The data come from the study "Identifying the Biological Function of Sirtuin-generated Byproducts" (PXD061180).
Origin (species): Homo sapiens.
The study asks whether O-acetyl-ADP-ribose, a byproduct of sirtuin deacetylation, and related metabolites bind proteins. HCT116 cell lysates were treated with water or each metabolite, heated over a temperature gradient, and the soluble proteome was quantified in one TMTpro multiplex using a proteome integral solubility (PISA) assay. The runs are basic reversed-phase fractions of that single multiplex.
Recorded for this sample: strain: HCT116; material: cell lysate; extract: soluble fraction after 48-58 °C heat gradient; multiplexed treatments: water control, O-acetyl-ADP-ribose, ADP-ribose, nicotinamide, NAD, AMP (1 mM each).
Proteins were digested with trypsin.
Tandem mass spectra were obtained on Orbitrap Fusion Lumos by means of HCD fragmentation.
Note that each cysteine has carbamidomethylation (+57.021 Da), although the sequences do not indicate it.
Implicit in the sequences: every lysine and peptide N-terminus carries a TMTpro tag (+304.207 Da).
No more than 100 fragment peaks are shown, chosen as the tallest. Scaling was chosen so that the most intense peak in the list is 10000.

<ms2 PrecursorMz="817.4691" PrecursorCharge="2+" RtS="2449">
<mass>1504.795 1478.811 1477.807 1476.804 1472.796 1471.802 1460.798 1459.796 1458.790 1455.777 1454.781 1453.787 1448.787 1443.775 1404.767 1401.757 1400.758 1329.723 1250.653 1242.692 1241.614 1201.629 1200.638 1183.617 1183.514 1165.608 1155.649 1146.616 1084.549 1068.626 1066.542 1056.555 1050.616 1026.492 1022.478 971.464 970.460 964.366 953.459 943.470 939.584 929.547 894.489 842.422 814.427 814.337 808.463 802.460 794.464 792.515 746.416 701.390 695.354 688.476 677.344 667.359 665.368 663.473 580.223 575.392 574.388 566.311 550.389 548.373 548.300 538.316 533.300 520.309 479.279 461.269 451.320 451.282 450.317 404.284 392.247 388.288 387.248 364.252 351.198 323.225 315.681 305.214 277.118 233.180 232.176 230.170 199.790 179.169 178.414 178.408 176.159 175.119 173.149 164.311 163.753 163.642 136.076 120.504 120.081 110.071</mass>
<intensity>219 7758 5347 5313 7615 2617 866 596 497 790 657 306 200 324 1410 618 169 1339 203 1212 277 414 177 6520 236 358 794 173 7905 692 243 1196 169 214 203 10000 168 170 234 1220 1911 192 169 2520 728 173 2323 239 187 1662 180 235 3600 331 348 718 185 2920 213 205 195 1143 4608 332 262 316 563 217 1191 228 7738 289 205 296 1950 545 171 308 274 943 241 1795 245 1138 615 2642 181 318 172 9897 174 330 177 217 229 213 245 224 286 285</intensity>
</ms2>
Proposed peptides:
1. SSSEFEIVK | confident, 99%
Modifications: only the fixed ones
Monoisotopic mass: 1632.9220 Da
Mass error: +1.0 ppm
Bonds covered: 8 of 8
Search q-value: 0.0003
Taxon: Homo sapiens
Peptide ends: one end was not made by the enzyme
Residues the ladder does not order: none
Assignments:
m/z 971.464: b6
m/z 1084.549: b7
m/z 451.320: y1
m/z 1183.617: b8
m/z 550.389: y2
m/z 695.354: b4
m/z 663.473: y3
m/z 842.422: b5
m/z 808.463: prec-H2O 2+
m/z 392.247: b1
m/z 939.584: y5
m/z 305.214: tag ion
m/z 792.515: y4
m/z 943.470: a6
m/z 1242.692: y8
m/z 1056.555: a7
m/z 479.279: b2
m/z 566.311: b3
m/z 1155.649: y7
m/z 814.427: a5
m/z 667.359: a4
m/z 1068.626: y6
m/z 1165.608: b8-H2O
m/z 677.344: b4-H2O
m/z 538.316: a3
m/z 364.252: a1
m/z 451.282: a2
m/z 120.081: immonium F
m/z 548.300: b3-H2O
m/z 277.118: internal-EF
m/z 1066.542: b7-H2O
m/z 953.459: b6-H2O
m/z 461.269: b2-H2O
m/z 1050.616: y6-H2O